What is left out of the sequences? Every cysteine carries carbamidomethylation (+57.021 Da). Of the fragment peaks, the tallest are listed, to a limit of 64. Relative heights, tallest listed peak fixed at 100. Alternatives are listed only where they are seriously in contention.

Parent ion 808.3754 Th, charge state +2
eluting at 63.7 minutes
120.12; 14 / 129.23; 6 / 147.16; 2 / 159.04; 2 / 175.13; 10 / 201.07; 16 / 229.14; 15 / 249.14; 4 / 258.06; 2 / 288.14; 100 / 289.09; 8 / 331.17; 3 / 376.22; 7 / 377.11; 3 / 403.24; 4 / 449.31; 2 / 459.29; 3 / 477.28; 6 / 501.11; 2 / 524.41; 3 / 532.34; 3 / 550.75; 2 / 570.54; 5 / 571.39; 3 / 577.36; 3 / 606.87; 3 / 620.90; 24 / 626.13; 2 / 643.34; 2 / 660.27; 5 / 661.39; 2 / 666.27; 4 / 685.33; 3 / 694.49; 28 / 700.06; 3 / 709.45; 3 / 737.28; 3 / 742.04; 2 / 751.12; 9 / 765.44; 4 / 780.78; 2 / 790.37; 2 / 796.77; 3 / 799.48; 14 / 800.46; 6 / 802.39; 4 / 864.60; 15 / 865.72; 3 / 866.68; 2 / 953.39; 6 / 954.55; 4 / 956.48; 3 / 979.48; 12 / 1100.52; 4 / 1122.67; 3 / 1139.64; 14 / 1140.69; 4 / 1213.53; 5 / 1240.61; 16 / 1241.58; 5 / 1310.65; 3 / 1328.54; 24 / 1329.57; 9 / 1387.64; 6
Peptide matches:
- DLFTCDGFKEDIR	0.99
PTMs: only the fixed ones; Chemical formula: C70H106N18O24S; Monoisotopic mass: 1614.7348 Da; Cleavages seen: 11 of 12; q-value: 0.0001
Fragment annotation:
- 120.12: imm F
- 175.13: y1+
- 201.07: a2+
- 229.14: b2+
- 288.14: y2+
- 376.22: b3+
- 403.24: y3+
- 449.31: a4+
- 459.29: b4-H2O+
- 477.28: b4+
- 532.34: y4+
- 620.90: y10++
- 643.34: y5-NH3+
- 660.27: y5+
- 661.39: y5+ isotope
- 694.49: y11++
- 751.12: y12++
- 790.37: y6-NH3+
- 799.48: precursor-H2O++
- 864.60: y7+
- 865.72: y7+ isotope
- 956.48: b8+
- 979.48: y8+
- 1139.64: y9+
- 1140.69: y9+ isotope
- 1213.53: b10+
- 1240.61: y10+
- 1241.58: y10+ isotope
- 1310.65: b11-H2O+
- 1328.54: b11+
- 1329.57: b11+ isotope
- 1387.64: y11+

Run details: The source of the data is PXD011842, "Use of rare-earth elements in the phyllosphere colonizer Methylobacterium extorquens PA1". The sample is from Methylorubrum extorquens PA1. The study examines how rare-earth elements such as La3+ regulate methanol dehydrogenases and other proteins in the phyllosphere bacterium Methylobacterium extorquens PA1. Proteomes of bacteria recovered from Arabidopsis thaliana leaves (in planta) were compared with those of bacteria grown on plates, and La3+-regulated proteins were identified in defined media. Recorded for this sample: strain: PA1; material: bacterial cells. Cleaved with trypsin. The instrument was Orbitrap Fusion, and the fragmentation method was HCD. Fragment tolerance: 0.5 m/z.